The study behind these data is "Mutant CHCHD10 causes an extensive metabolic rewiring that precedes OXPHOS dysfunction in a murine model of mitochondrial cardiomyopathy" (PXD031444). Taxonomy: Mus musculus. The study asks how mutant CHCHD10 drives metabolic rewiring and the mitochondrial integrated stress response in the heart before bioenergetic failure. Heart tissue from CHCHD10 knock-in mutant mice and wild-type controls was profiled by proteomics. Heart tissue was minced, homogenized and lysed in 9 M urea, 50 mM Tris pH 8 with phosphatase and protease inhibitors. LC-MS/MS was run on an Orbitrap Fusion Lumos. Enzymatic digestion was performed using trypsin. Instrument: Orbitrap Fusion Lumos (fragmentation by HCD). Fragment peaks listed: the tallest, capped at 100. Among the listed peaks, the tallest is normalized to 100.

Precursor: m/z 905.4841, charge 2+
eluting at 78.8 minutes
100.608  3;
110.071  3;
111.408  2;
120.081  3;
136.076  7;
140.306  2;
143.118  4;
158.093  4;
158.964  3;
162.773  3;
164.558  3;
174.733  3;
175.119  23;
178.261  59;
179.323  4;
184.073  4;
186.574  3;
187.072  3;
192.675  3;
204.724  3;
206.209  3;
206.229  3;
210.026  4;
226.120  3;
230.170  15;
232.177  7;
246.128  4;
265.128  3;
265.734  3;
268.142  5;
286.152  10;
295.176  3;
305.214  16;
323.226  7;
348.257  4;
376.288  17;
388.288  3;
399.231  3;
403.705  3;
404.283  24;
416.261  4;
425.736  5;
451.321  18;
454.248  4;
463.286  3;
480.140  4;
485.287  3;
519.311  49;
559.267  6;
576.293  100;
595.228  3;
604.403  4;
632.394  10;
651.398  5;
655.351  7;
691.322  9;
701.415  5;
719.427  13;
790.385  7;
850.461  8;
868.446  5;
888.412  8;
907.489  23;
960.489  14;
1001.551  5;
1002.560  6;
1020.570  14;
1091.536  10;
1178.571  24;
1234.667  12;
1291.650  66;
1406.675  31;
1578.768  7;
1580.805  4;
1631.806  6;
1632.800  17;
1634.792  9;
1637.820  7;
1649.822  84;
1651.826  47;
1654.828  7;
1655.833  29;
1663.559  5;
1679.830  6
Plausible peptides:
1. [+304.2071]-VDISMGLVDC[+57.0215]IQR (confident, 99%)
Formula: C70[13C]7H133N19[15N]2O24S2 | Precursor mass error: +4.8 ppm | Intensity explained: 51%
Explained peaks:
y1 175.119
y3 416.261
y4 576.293
y5 691.322
y6 790.385
y8 960.489
y9 1091.536
y10 1178.571
y11 1291.650
y12 1406.675
b1 404.283
b2 519.311
b3 632.394
b4 719.427
b5 850.461
b6 907.489
b7 1020.570
b9 1234.667
y1-NH3 158.093
y2-NH3 286.152
y3-NH3 399.231
y4-NH3 559.267
b4-H2O 701.415
b7-H2O 1002.560
a1 376.288
a3 604.403
intact tag 305.214